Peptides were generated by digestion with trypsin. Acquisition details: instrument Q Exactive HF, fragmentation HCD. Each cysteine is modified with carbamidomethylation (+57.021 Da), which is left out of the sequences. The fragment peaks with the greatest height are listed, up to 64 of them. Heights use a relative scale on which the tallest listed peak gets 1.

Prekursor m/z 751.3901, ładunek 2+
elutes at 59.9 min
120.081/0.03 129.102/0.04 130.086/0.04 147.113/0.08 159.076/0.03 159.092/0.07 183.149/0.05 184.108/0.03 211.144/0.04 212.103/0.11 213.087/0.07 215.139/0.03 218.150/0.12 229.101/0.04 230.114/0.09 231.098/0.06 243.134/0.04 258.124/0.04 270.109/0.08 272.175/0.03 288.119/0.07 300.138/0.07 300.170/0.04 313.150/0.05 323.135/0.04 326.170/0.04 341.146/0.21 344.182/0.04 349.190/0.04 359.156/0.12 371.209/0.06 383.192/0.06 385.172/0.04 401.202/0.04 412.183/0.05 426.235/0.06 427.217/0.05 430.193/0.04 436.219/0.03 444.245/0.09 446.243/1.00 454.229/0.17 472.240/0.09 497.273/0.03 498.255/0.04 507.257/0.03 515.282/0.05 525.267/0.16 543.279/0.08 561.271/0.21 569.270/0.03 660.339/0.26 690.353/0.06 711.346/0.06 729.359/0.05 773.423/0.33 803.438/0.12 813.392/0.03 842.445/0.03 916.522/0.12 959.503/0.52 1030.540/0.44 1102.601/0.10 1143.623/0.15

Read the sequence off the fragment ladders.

Given a precursor m/z of 751.3901 and a charge of 2+, the neutral mass equals 1500.766 Da.

The y ions, taken from the C-terminus, build up from water plus a proton (19.018):
y1 147.113: +128.095 = K
y2 218.150: +71.037 = A
y3 349.190: +131.040 = M
y4 446.243: +97.053 = P
y5 561.271: +115.028 = D
y6 660.339: +99.068 = V
y7 773.423: +113.084 = L/I
y8 959.503: +186.080 = W
y9 1030.540: +71.037 = A
y10 1143.623: +113.083 = L/I
Gap between the last y ion and the whole peptide (MH+): 358.15 = an unresolved gap

Take a proton (1.007) as the start and read the b series from the N-terminus:
b ion 230.114: +229.107 = perhaps Q + T (order unknown)
b ion 359.156: +129.042 = E
b ion 472.240: +113.084 = L/I
b ion 543.279: +71.039 = A
b ion 729.359: +186.080 = W
b ion 842.445: +113.086 = L/I

So far the sequence reads [229.107]ELAWLVDPMAK, with masses in place of the unread parts. L stands for leucine or isoleucine, which have the same mass.

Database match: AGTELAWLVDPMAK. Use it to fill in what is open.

229.107 = AGT (calculated 229.106)
The peptide's calculated mass is 1500.765 Da.

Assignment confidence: 99%
Peak labels:
129.10	y1-H2O
130.09	y1-NH3
147.11	y1
159.08	internal GT
159.09	immonium W
212.10	b3-H2O
213.09	internal DP
215.14	internal EL-CO
218.15	y2
229.10	internal PM
230.11	b3
231.10	internal TE
243.13	internal EL
258.12	internal AW
272.18	internal WL-CO
300.14	internal PMA
300.17	internal WL
326.17	internal TEL-H2O
341.15	b4-H2O
344.18	internal TEL
349.19	y3
359.16	b4
371.21	internal LAW
444.25	a5
446.24	y4
454.23	b5-H2O
472.24	b5
507.26	y9-NH3^2+
515.28	a6
525.27	b6-H2O
543.28	b6
561.27	y5
660.34	y6
711.35	b7-H2O
729.36	b7
773.42	y7
842.45	b8
959.50	y8
1030.54	y9
1143.62	y10
Another precursor seems to contribute: EGTLWILNLSNSR (2+), giving b3 288.12, b4 401.20, y6 690.35, y7 803.44, y8 916.52, y9 1102.60